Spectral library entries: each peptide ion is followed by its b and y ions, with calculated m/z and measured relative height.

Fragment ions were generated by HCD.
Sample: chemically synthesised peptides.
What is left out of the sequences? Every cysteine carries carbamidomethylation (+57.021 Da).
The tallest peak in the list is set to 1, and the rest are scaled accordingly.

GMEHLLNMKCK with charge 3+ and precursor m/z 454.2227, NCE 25
926.42 = 0.024 (b8),
906.49 = 0.080 (y7),
795.38 = 0.074 (b7),
793.41 = 0.095 (y6),
681.34 = 0.107 (b6),
680.32 = 0.170 (y5),
652.32 = 0.052 (y10++),
607.78 = 0.014 (b10++),
586.80 = 1.000 (y9++),
568.25 = 0.118 (b5),
566.28 = 0.156 (y4),
527.76 = 0.013 (b9++),
522.28 = 0.650 (y8++),
455.17 = 0.073 (b4),
453.75 = 0.255 (y7++),
435.24 = 0.072 (y3),
398.19 = 0.023 (b7++),
397.21 = 0.104 (y6++),
341.17 = 0.023 (b6++),
340.66 = 0.067 (y5++),
318.11 = 0.025 (b3),
307.14 = 0.154 (y2),
283.64 = 0.071 (y4++),
189.07 = 0.221 (b2),
147.11 = 0.160 (y1)

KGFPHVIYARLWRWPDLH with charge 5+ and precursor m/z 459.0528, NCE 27
862.97 = 0.035 (y13++),
813.44 = 0.046 (y12++),
756.90 = 0.071 (y11++),
653.69 = 0.252 (y15+++),
621.34 = 0.230 (y14+++),
575.65 = 0.838 (y13+++),
567.30 = 0.104 (b5),
542.63 = 0.735 (y12+++),
507.28 = 0.051 (b9++),
504.93 = 0.195 (y11+++),
430.24 = 0.078 (b4),
333.69 = 0.059 (b6++),
333.19 = 0.033 (b3),
284.16 = 0.181 (b5++),
269.16 = 0.458 (y2),
156.08 = 1.000 (y1)

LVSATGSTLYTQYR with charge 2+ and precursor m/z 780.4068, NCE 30
1347.65 = 0.536 (y12),
1189.58 = 0.531 (y10),
1088.54 = 0.572 (y9),
1031.52 = 0.430 (y8),
944.48 = 0.351 (y7),
843.44 = 0.319 (y6),
730.35 = 0.468 (y5),
567.29 = 0.420 (y4),
466.24 = 0.115 (y3),
300.19 = 0.247 (b3),
213.16 = 1.000 (b2),
175.12 = 0.488 (y1)

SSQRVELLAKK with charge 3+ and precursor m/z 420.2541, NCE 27
984.55 = 0.029 (b9),
913.51 = 0.032 (b8),
800.43 = 0.200 (b7),
701.46 = 0.118 (y6),
687.34 = 0.410 (b6),
586.36 = 0.801 (y10++),
572.41 = 0.299 (y5),
558.30 = 0.118 (b5),
556.82 = 0.023 (b10++),
542.85 = 1.000 (y9++),
478.82 = 0.138 (y8++),
459.33 = 0.407 (y4),
459.23 = 0.111 (b4),
400.72 = 0.034 (b7++),
351.23 = 0.009 (y6++),
346.24 = 0.309 (y3),
344.17 = 0.137 (b6++),
286.71 = 0.078 (y5++),
279.65 = 0.038 (b5++),
275.21 = 0.119 (y2),
230.17 = 0.066 (y4++),
230.12 = 0.072 (b4++),
175.07 = 0.215 (b2),
147.11 = 0.228 (y1)

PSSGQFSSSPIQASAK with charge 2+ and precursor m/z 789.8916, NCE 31
1394.69 = 0.225 (y14),
1307.66 = 0.187 (y13),
1122.58 = 0.840 (y11),
1075.51 = 0.157 (b11),
975.51 = 1.000 (y10),
888.48 = 0.477 (y9),
801.45 = 0.240 (y8),
714.41 = 0.432 (y7),
697.85 = 0.129 (y14++),
691.30 = 0.179 (b7),
604.27 = 0.283 (b6),
504.28 = 0.331 (y5),
457.20 = 0.427 (b5),
376.22 = 0.412 (y4),
329.15 = 0.236 (b4),
305.18 = 0.319 (y3),
272.12 = 0.156 (b3),
218.15 = 0.217 (y2),
185.09 = 0.490 (b2),
147.11 = 0.401 (y1)

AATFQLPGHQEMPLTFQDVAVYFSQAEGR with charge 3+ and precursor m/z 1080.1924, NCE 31
1769.87 = 0.018 (b16),
1717.82 = 0.024 (y15),
1622.80 = 0.022 (b15),
1616.77 = 0.065 (y14),
1521.75 = 0.088 (b14),
1469.70 = 0.121 (y13),
1341.64 = 0.295 (y12),
1311.61 = 0.374 (b12),
1226.62 = 0.219 (y11),
1180.57 = 0.150 (b11),
1127.55 = 0.758 (y10),
1056.51 = 0.558 (b19++),
1056.51 = 0.558 (y9),
1051.53 = 0.042 (b10),
1006.98 = 0.024 (b18++),
957.44 = 1.000 (y8),
923.47 = 0.051 (b9),
811.90 = 0.022 (b15++),
794.38 = 0.467 (y7),
761.38 = 0.021 (b14++),
729.39 = 0.019 (b7),
704.84 = 0.017 (b13++),
647.31 = 0.327 (y6),
632.34 = 0.137 (b6),
560.28 = 0.082 (y5),
519.26 = 0.072 (b5),
462.24 = 0.020 (b9++),
432.22 = 0.106 (y4),
361.18 = 0.068 (y3),
244.13 = 0.092 (b3),
232.14 = 0.213 (y2),
175.12 = 0.058 (y1)

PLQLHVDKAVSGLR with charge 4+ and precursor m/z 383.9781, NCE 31
944.55 = 0.044 (y9),
845.48 = 0.051 (y8),
803.44 = 0.034 (b7),
730.46 = 0.030 (y7),
688.41 = 0.015 (b6),
661.88 = 0.032 (y12++),
602.36 = 0.130 (y6),
597.85 = 0.078 (y11++),
589.35 = 0.058 (b5),
541.31 = 0.132 (y10++),
531.32 = 0.225 (y5),
501.79 = 0.049 (b9++),
479.28 = 0.077 (y13+++),
472.78 = 0.045 (y9++),
466.27 = 0.069 (b8++),
452.29 = 0.031 (b4),
432.26 = 1.000 (y4),
423.25 = 0.065 (y8++),
402.22 = 0.040 (b7++),
398.90 = 0.025 (y11+++),
367.89 = 0.018 (b10+++),
365.73 = 0.050 (y7++),
361.21 = 0.020 (y10+++),
345.22 = 0.257 (y3),
344.71 = 0.014 (b6++),
339.20 = 0.137 (b3),
334.86 = 0.038 (b9+++),
295.18 = 0.050 (b5++),
288.20 = 0.047 (y2),
266.17 = 0.022 (y5++),
216.63 = 0.032 (y4++),
211.14 = 0.093 (b2),
175.12 = 0.129 (y1)

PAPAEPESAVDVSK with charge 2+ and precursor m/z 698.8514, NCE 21
1228.61 = 0.078 (y12),
1163.56 = 0.007 (b12),
1131.55 = 0.014 (y11),
1064.49 = 0.014 (b11),
1060.52 = 0.021 (y10),
949.46 = 0.004 (b10),
931.47 = 0.170 (y9),
834.42 = 0.004 (y8),
705.38 = 0.006 (y7),
692.33 = 0.035 (b7),
650.33 = 0.069 (y13++),
618.35 = 0.004 (y6),
614.81 = 1.000 (y12++),
547.31 = 0.005 (y5),
530.76 = 0.008 (y10++),
466.23 = 0.133 (b5),
448.24 = 0.011 (y4),
337.19 = 0.022 (b4),
333.21 = 0.016 (y3),
266.15 = 0.010 (b3),
234.14 = 0.014 (y2),
169.10 = 0.074 (b2),
147.11 = 0.007 (y1)